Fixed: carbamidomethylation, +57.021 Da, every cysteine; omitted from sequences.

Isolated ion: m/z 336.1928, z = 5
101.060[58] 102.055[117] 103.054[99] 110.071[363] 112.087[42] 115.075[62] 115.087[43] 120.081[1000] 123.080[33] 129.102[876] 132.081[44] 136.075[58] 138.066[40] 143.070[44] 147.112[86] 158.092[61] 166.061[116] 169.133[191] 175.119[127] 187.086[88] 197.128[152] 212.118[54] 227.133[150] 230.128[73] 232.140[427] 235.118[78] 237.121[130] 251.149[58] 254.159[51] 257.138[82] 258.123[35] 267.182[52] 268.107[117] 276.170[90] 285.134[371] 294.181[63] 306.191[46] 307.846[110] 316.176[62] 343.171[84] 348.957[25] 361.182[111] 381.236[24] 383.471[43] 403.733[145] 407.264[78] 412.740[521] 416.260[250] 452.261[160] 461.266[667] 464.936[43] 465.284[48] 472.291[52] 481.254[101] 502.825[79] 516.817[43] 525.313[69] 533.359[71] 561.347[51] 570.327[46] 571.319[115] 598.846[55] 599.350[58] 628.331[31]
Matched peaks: 102.055 E immonium, 110.071 H immonium, 112.087 R-NH3 immonium, 120.081 F immonium, 143.070 b2++, 158.092 y1-NH3+, 169.133 int. PV-CO, 175.119 y1+, 197.128 int. PV, 232.140 y2+, 235.118 int. HP, 254.159 int. PR, 257.138 a2+, 276.170 int. FK, 285.134 b2+, 307.846 y8+++, 343.171 y3-H2O+, 361.182 y3+, 403.733 y7-H2O++, 412.740 y7++, 452.261 y8-H2O++, 461.266 y8++, 464.936 y12+++, 472.291 int. PVFK, 481.254 b4+, 525.313 y9++, 561.347 int. PPRPL, 571.319 y5+, 598.846 y10++, 599.350 y10++ iso1
Candidates, best first:
#1 FHPVFKPPRPLEGR - 99%
Elemental formula: C80H121N23O17
Calculated mass: 1675.9311 Da
Share of listed intensity explained: 64%
Backbone bonds with an ion: 9 of 13
Taxon: Homo sapiens
Neutral mass: 1675.928 Da
Order not shown by the fragments: F1-H2, P3-V4, P8-R9, P10-L11

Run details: The origin of the sample is Homo sapiens. Experimental condition: material: ejaculated spermatozoa. The peptides result from digestion with trypsin. Fragmentation | HCD.